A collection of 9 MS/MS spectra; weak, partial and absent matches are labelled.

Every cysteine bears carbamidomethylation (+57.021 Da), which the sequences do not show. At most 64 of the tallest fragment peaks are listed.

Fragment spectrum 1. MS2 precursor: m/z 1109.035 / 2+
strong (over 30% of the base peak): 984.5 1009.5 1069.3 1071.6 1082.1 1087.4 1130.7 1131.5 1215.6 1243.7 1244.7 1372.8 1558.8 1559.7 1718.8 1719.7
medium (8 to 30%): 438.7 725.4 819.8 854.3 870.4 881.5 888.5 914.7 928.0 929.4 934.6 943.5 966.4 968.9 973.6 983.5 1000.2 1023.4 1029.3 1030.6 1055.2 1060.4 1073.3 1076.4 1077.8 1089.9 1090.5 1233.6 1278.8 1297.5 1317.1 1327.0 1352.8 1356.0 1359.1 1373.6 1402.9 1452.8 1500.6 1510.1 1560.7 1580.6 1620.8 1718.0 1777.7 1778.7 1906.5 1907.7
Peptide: VVSLVCWELFEEQSAEYK picked at isotope +1
Confidence: high
Fragment ions:
725.4 → y6
854.3 → y7
966.4 → y15^2 or y8-NH3
973.6 → b8
983.5 → y8
1009.5 → y16^2
1130.7 → y9
1131.5 → y9 13C
1215.6 → b10-H2O
1233.6 → b10
1243.7 → y10
1244.7 → y10 13C
1372.8 → y11
1558.8 → y12
1559.7 → y12 13C
1718.8 → y13

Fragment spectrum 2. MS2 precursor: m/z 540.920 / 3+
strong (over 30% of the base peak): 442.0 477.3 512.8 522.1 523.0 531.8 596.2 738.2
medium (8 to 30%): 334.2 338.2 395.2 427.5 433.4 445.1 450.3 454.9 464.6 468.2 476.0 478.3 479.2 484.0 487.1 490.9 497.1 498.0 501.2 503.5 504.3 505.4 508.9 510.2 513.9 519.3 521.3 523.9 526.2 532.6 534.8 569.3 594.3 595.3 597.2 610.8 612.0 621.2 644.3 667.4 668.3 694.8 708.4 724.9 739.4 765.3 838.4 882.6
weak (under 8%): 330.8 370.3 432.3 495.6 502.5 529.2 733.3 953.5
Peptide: HLGGSDDTVAAYNSGR picked at isotope +1
Confidence: medium
Fragment ions:
433.4 → y4
442.0 → b9^2
477.3 → b10^2
512.8 → b11^2
534.8 → parent-H2O^3
594.3 → b12^2
596.2 → y5
597.2 → y5 13C
667.4 → y6
694.8 → b14^2
738.2 → y7
739.4 → y7 13C
882.6 → b9
953.5 → b10

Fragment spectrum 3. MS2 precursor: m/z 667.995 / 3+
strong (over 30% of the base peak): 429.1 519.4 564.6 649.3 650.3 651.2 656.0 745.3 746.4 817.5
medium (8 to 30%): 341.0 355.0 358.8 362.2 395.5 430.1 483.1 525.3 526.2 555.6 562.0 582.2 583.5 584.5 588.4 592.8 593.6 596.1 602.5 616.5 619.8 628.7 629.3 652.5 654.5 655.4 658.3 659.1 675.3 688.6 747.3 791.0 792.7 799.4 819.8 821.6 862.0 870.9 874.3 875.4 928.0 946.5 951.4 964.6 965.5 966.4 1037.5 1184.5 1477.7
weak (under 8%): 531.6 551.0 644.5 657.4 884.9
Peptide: LFTAEIAAFYEGYYQSK picked at isotope +1
Confidence: high
Fragment ions:
362.2 → y3 or b3
483.1 → b9^2
519.4 → y8^2
525.3 → y4
526.2 → y4 13C
564.6 → b10^2
592.8 → y9^2
629.3 → b11^2
675.3 → b6
745.3 → y6
799.4 → b8-H2O
817.5 → b8
862.0 → y15-H2O^2
870.9 → y15^2
874.3 → y7
884.9 → b15^2
928.0 → b16^2
946.5 → b9-H2O
964.6 → b9
1037.5 → y8
1184.5 → y9

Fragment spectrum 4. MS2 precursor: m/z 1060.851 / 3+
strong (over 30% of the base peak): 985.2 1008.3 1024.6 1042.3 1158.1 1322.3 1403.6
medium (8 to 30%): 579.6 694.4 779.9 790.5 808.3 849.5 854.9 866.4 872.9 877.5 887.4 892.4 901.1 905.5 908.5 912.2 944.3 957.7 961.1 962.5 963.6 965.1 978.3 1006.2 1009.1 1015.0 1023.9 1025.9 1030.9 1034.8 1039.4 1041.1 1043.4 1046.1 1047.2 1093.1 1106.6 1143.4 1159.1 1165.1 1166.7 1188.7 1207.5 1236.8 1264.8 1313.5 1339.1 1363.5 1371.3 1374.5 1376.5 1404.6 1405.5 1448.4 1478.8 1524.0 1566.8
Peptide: AGVFYDNVSNVTIWGNHSTTQVPDFVNAK
Confidence: fairly high
Fragment ions:
790.5 → y7
808.3 → y15^2
866.4 → b8
901.1 → y16^2
957.7 → y17^2
985.2 → y26^3
1008.3 → y18^2
1158.1 → y21^2
1166.7 → b11
1207.5 → y22^2
1264.8 → y23^2
1322.3 → y24^2
1403.6 → y25^2
1566.8 → b14

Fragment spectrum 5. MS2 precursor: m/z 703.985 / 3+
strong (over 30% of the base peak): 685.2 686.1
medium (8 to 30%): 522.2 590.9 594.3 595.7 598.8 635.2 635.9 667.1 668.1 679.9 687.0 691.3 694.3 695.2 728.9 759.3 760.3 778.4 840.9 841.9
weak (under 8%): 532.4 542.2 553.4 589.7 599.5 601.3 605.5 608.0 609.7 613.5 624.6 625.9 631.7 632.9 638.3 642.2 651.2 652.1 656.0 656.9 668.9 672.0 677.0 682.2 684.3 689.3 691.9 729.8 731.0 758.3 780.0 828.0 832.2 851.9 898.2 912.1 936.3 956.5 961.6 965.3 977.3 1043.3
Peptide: GEQLYSAYGSSGQWGQFDK picked at isotope +2
Confidence: low
Fragment ions:
590.9 → b5
598.8 → y11^2
759.3 → y14^2
840.9 → y15^2
912.1 → b8
965.3 → y8

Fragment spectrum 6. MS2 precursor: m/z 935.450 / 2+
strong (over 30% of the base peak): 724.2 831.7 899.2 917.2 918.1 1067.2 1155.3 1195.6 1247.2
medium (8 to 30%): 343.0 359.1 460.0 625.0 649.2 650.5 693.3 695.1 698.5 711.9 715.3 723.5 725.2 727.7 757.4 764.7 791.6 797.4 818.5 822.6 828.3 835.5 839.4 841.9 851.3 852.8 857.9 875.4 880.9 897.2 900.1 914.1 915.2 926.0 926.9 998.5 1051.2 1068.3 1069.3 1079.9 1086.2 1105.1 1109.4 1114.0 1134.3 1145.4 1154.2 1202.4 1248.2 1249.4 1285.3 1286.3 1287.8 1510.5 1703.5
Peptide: GLYSYMSPFVTYTPSR picked at isotope +1
Confidence: high
Fragment ions:
359.1 → y3
460.0 → y4
715.3 → b6
724.2 → y6
725.2 → y6 13C
899.2 → b8
900.1 → b8 13C
926.0 → parent-H2O^2
1067.2 → y9
1068.3 → y9 13C
1145.4 → b10
1285.3 → y11
1510.5 → b13

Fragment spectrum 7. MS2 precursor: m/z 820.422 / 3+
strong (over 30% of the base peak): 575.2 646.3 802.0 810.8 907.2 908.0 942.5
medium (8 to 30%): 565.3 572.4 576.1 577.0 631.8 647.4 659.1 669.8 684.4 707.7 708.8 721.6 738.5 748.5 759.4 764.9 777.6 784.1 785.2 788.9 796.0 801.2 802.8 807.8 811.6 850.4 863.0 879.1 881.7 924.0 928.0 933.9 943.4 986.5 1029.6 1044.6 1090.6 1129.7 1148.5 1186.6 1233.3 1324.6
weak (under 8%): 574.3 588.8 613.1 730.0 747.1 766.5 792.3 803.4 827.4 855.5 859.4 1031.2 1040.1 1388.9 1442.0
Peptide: VERPLYEIEWVGEVLAPDSEK picked at isotope +1
Confidence: fairly high
Fragment ions:
565.3 → b9^2
572.4 → y11^2
575.2 → y5
576.1 → y5 13C
646.3 → y6
647.4 → y6 13C
707.7 → b11^2
730.0 → y13^2
759.4 → y7
801.2 → b13^2
850.4 → b14^2
859.4 → a7
907.2 → b15^2
942.5 → b16^2
1044.6 → y10
1129.7 → b9

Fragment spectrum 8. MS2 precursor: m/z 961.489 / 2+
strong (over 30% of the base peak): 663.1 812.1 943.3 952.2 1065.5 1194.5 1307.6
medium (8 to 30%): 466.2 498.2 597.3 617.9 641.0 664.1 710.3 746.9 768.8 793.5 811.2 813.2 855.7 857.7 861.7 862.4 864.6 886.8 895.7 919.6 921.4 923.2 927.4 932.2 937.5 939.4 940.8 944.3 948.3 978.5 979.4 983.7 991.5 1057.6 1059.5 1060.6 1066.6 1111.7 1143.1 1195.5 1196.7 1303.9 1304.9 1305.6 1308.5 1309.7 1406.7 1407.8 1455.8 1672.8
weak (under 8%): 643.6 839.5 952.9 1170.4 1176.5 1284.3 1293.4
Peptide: QSGIEVIESGGADLVAYGR picked at isotope +1
Confidence: high
Fragment ions:
466.2 → y4
498.2 → b5-NH3
710.3 → b7-NH3
793.5 → y7
839.5 → b8-NH3
921.4 → y9
943.3 → b9
944.3 → b9 13C
952.2 → parent-H2O^2
952.9 → parent-NH3^2
978.5 → y10
979.4 → y10 13C
1065.5 → y11
1066.6 → y11 13C
1176.5 → y12-H2O
1194.5 → y12
1195.5 → y12 13C
1307.6 → y13
1308.5 → y13 13C
1406.7 → y14
1455.8 → b15
1672.8 → b17-NH3

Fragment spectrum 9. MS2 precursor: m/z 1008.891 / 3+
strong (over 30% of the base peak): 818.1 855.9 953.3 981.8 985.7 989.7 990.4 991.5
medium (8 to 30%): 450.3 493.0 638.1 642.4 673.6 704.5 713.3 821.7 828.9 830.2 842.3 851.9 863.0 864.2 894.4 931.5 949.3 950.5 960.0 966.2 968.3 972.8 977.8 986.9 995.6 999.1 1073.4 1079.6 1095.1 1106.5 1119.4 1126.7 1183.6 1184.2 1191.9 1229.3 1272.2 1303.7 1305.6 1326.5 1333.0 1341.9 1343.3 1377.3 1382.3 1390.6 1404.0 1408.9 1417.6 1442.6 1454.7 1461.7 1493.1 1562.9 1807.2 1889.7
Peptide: EGRPIEKPIYNHVTGLLDPPETILPPK picked at isotope +1
Confidence: fairly high
Fragment ions:
818.1 → b14^2
1106.5 → y10
1183.6 → b10
1229.3 → b22^2

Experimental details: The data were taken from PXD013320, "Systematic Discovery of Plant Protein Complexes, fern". Taxon: Ceratopteris richardii. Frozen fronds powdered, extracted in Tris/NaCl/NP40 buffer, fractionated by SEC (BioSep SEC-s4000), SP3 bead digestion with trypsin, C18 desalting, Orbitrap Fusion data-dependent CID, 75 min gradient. The enzyme used for digestion was trypsin. Instrument for these spectra: Orbitrap Fusion. Fragment tolerance: 0.5 m/z.